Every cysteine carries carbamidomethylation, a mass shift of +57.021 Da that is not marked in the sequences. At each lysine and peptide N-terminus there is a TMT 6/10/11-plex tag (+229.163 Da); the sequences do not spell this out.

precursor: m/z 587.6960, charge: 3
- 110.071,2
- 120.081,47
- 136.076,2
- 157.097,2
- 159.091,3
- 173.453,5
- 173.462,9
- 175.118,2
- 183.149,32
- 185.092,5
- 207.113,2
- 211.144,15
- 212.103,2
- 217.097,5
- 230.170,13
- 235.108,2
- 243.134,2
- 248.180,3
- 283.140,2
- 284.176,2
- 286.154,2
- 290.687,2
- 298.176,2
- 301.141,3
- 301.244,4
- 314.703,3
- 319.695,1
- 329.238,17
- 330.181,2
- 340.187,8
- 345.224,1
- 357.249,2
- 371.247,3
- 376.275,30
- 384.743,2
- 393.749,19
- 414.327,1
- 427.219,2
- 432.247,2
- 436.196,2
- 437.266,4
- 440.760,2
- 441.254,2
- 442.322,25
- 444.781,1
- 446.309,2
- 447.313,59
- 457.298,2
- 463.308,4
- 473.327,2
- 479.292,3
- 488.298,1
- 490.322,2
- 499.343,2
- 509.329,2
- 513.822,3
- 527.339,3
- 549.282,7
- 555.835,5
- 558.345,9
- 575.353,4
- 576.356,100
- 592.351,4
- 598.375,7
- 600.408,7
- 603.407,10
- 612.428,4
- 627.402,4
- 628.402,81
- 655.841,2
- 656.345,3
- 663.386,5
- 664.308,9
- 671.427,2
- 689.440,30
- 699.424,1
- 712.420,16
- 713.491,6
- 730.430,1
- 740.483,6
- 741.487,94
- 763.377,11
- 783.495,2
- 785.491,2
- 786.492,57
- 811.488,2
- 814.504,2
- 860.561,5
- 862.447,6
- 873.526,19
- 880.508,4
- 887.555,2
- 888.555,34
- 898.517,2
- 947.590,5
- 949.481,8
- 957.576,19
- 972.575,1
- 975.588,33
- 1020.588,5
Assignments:
ion	m/z
y1 +K	376.275
y2 +A	447.313
y3 +E	576.356
y4 +I	689.440
y4^2+	345.224
y5 +P	786.492
y5^2+	393.749
y6 +S	873.526
y6^2+	437.266
y7 +F	1020.588
b1 +V	329.238
b2 +L	442.322
b3 +W	628.402
b4 +I	741.487
b5 +F	888.555
b6 +S	975.588
y3-H2O	558.345
y4-H2O	671.427
y5-H2O^2+	384.743
b6-H2O	957.576
a1	301.244
a2	414.327
a3	600.408
a4	713.491
a5	860.561
a6	947.590
SP-CO internal	157.097
PI-CO internal	183.149
SP internal	185.092
FS-CO internal	207.113
PI internal	211.144
FS-H2O internal	217.097
FS internal	235.108
IE internal	243.134
SPI internal	298.176
PIE internal	340.187
SPIE internal	427.219
imm. F	120.081
imm. W	159.091
whole tag	230.170
Proposed sequence: VLWIFSPIEAK
Confidence: almost certain, 99%
Mods: only the fixed ones
Chemical formula: C81[13C]8H139N15[15N]2O19
Explained intensity: 79%
Bonds covered: 10 of 10
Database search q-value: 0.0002
Source protein: Cilia- and flagella-associated protein 65 (CFAP65, Q6ZU64)
Likely co-fragmented peptide: VPTANVSVVDLTCR [z=3] - y1 175.118, y3 436.196, b3 527.339, y4 549.282, b4 598.375, y5 664.308, b5 712.420, y6 763.377, b6 811.488, y7 862.447, b7 898.517, y8 949.481

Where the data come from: Derived from Homo sapiens. Sample details: material: sperm from semen; clinical group: normal. Protein digestion was performed with trypsin. These are HCD spectra acquired on Orbitrap Fusion.